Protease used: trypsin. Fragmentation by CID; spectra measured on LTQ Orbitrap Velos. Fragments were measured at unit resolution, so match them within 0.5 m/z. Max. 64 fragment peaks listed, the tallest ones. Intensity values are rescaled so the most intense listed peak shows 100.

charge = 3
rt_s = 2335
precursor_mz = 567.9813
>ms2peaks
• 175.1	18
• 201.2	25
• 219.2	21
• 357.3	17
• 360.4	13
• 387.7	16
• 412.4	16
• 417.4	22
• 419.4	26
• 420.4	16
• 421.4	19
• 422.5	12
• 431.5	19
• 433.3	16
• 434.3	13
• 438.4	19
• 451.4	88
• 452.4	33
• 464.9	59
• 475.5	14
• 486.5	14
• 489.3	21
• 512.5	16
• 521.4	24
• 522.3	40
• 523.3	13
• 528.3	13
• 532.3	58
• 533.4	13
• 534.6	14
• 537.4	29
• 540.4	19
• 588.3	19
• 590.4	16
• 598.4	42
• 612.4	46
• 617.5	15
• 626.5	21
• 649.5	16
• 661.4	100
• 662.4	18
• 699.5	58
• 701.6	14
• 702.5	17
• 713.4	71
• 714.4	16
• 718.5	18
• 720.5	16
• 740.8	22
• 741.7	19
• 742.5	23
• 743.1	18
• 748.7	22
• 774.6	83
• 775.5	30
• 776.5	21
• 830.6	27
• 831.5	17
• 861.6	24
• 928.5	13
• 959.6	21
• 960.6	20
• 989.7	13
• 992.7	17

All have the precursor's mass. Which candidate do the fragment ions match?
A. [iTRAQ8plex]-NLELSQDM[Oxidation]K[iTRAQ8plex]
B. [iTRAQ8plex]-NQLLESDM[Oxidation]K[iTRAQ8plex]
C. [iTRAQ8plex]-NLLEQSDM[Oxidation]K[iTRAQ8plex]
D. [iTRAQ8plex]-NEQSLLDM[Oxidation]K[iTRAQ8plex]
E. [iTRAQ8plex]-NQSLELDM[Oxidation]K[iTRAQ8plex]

Answer: A

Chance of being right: 0.99
Ions assigned:
mz,ion
451.4,y1
598.4,y2
713.4,y3
357.3,y3²⁺
421.4,y4²⁺
928.5,y5
464.9,y5²⁺
521.4,y6²⁺
419.4,b1
532.3,b2
661.4,b3
774.6,b4
387.7,b4²⁺
861.6,b5
431.5,b5²⁺
989.7,b6
626.5,b8²⁺
433.3,y1-H2O
486.5,b6-H2O²⁺
452.4,y1 13C
533.4,b2 13C
662.4,b3 13C
714.4,y3 13C
775.5,b4 13C